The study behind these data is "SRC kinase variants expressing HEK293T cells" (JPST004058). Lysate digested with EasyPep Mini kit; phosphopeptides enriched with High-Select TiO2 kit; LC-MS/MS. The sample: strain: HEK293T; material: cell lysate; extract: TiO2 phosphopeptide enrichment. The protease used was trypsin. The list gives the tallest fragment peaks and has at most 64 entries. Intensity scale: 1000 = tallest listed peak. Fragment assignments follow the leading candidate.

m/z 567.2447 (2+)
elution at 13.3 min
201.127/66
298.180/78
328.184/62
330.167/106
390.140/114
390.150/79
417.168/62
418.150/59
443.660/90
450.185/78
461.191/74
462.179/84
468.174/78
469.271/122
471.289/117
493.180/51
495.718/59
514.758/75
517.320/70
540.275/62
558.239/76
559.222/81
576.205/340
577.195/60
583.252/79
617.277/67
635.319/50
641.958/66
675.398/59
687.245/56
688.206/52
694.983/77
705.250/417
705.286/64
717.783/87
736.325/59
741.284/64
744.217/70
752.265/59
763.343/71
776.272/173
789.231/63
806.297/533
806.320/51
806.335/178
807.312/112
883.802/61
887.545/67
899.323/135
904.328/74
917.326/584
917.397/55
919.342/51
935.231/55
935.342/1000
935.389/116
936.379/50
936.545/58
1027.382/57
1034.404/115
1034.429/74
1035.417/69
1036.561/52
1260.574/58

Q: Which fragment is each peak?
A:
y7: 935.342
y7-H2O: 917.326
y6: 806.297
y5: 705.250
y4: 576.205
y8: 1034.404
y2: 390.140
internal VET: 330.167
y7 2+: 468.174
prec-H2O 2+: 558.239
b3: 328.184
b5-H2O: 540.275
y5-H2O: 687.245

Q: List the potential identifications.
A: VVETEDAY(ph)K, probability 99%

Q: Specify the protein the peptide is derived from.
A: Ras-related protein Rab-35 (RAB35, Q15286), residues 129 to 137.

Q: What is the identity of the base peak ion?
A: The ion y7 accounts for m/z 935.342: the last 7 residues (ETEDAYK), charge 1+.

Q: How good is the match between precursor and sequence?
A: Since the calculated m/z is 567.2417, the error works out to +5.2 ppm.